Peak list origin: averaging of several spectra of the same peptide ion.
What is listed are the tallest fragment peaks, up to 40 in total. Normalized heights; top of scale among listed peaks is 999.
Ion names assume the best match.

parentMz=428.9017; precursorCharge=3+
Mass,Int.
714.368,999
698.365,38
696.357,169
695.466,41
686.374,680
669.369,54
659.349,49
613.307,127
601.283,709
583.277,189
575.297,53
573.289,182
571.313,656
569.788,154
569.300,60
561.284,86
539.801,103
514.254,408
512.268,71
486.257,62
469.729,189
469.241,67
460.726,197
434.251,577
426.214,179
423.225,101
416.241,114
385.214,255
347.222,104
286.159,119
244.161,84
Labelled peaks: 286.159 = y5^2; 347.222 = y3; 385.214 = b3; 416.241 = y4-H2O; 423.225 = p-NH3^3; 426.214 = b7^2; 434.251 = y4; 460.726 = b8-H2O^2; 469.729 = b8^2; 486.257 = a4; 514.254 = b4; 569.788 = b10^2; 571.313 = y5; 573.289 = a5; 583.277 = b5-H2O; 601.283 = b5; 686.374 = a6; 696.357 = b6-H2O; 714.368 = b6
Leading candidate: RDIESLHSLSK
How sure: confident, 99%
Calculated monoisotopic mass: 1283.6834 Da
Order not shown by the fragments: R1-I3, L9-S10

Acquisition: In terms of species, the sample is from Zea mays. Peptides were fragmented with CID.